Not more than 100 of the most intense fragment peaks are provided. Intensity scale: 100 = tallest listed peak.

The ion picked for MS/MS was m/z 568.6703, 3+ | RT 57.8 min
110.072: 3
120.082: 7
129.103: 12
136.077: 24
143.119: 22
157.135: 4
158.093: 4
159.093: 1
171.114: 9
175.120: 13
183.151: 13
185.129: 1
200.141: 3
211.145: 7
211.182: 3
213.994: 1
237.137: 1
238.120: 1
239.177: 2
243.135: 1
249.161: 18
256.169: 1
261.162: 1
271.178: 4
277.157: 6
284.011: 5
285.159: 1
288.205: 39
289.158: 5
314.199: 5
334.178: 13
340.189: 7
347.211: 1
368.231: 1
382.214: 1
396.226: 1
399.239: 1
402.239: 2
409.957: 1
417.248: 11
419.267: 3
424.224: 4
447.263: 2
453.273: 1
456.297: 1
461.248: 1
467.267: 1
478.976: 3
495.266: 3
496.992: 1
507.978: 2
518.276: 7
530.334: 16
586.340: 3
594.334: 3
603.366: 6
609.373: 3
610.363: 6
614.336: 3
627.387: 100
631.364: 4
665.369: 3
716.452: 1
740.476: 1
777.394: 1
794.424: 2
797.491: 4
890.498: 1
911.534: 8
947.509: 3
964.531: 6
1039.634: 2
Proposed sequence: [Acetyl]-YIFAKKNGIPLELR, probability 80%; alternatively YIFAK[Acetyl]KNGIPLELR, probability 20%
Precursor neutral mass: 1702.989 Da
Fragment ions, assuming the first: 120.082 -> imm. F | 136.077 -> imm. Y | 143.119 -> int GI-CO | 158.093 -> y(1)-NH3 | 171.114 -> int GI | 175.120 -> y(1) | 183.151 -> int IP-CO | 200.141 -> int AK | 211.145 -> int IP | 243.135 -> int LE | 261.162 -> int IF | 271.178 -> y(2)-NH3 | 285.159 -> int NGI | 288.205 -> y(2) | 314.199 -> y(5)++ | 340.189 -> int PLE | 347.211 -> int FAK | 382.214 -> int NGIP | 399.239 -> y(3)-H2O | 417.248 -> y(3) | 447.263 -> y(8)-H2O++ | 453.273 -> int IPLE | 530.334 -> y(4) | 609.373 -> y(5)-H2O | 610.363 -> y(5)-NH3 | 627.387 -> y(5) | 665.369 -> b(5) | 740.476 -> y(6) | 797.491 -> y(7) | 911.534 -> y(8) | 947.509 -> b(8)-NH3 | 964.531 -> b(8) | 1039.634 -> y(9)

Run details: Organism: Homo sapiens. Ions fragmented via HCD.